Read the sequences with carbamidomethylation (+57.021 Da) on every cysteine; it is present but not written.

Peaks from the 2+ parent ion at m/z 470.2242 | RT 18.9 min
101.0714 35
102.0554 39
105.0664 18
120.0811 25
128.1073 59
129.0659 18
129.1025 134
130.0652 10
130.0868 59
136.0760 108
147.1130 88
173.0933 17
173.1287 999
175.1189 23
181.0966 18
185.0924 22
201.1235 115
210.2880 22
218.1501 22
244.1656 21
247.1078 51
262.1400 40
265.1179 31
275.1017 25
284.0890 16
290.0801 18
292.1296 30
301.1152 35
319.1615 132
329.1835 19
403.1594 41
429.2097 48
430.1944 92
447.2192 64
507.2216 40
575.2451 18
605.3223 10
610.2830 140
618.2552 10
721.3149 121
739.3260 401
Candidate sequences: {"SIEYQGDK": 0.99}
Theoretical neutral mass: 938.4345 Da
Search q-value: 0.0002
Source protein: Lipoprotein (CD630_34640, Q180W3)
Residues: 89-96
Measured neutral mass: 938.434 Da
Residues the ladder does not order: S1-I2
Peak assignments: imm Q (101.0714); imm E (102.0554); y1-H2O (129.1025); y1-NH3 (130.0868); imm Y (136.0760); y1 (147.1130); a2 (173.1287); b2 (201.1235); y2 (262.1400); internal-YQ (292.1296); internal-QGD (301.1152); y3 (319.1615); y4-H2O (429.2097); y4-NH3 (430.1944); y4 (447.2192); y5 (610.2830); y6-H2O (721.3149); y6 (739.3260)

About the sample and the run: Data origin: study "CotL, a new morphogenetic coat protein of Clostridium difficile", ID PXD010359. Sample from Clostridioides difficile 630. Conditions of this sample: strain: 630; material: spores; extract: total spore proteins, urea 8 M. The protease used was trypsin. Which instrument and fragmentation? Q Exactive HF and HCD.